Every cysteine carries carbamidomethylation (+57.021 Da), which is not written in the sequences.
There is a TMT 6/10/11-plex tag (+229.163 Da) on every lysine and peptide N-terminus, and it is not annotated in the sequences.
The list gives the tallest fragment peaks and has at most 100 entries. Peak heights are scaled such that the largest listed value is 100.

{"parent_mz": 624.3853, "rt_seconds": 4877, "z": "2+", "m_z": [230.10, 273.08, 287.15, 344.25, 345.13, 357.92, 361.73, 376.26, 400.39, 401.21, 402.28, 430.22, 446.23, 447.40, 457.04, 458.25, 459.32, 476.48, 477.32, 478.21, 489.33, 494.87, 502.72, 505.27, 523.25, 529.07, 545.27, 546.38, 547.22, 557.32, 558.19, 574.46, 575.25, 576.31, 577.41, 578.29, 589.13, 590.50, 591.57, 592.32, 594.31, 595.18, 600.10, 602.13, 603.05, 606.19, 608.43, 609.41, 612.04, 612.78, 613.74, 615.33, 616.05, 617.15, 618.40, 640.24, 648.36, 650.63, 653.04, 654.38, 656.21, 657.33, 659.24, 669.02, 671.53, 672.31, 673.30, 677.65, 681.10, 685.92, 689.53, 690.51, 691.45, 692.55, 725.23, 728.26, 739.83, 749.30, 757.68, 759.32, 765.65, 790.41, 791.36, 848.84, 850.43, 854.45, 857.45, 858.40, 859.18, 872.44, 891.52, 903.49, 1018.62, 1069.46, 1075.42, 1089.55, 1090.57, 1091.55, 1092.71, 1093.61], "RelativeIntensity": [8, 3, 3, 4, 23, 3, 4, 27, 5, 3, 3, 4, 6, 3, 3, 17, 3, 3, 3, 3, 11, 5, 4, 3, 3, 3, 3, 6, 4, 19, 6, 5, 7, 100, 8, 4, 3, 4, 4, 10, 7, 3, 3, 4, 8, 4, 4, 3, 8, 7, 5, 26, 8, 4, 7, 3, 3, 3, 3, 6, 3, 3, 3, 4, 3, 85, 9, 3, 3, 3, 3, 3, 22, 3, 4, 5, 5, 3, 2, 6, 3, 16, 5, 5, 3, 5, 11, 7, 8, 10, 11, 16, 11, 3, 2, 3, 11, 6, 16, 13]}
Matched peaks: [(576.31, "y3+"), (672.31, "b4+"), (376.26, "y1+"), (615.33, "p-H2O++"), (345.13, "b1+"), (691.45, "y4+"), (557.32, "b3+"), (458.25, "b2+"), (790.41, "y5+"), (903.49, "y6+"), (489.33, "y2+"), (872.44, "b6+"), (673.30, "b4+ 13C"), (577.41, "y3+ 13C"), (558.19, "b3+ 13C"), (759.32, "b5+"), (654.38, "b4-H2O+"), (854.45, "b6-H2O+"), (791.36, "y5+ 13C"), (430.22, "a2+"), (692.55, "y4+ 13C"), (459.32, "b2+ 13C")]
Sequence: DIVDSIK (tentative); alternatively DLVDSLK (tentative)
I/L variants: identical fragment masses.

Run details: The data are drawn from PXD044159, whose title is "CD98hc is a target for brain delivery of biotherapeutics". Material from Homo sapiens was analysed. Digest: trypsin. Mass spectrometer Orbitrap Fusion, fragmentation CID. Fragment masses are of low resolution, good to about 0.5 m/z.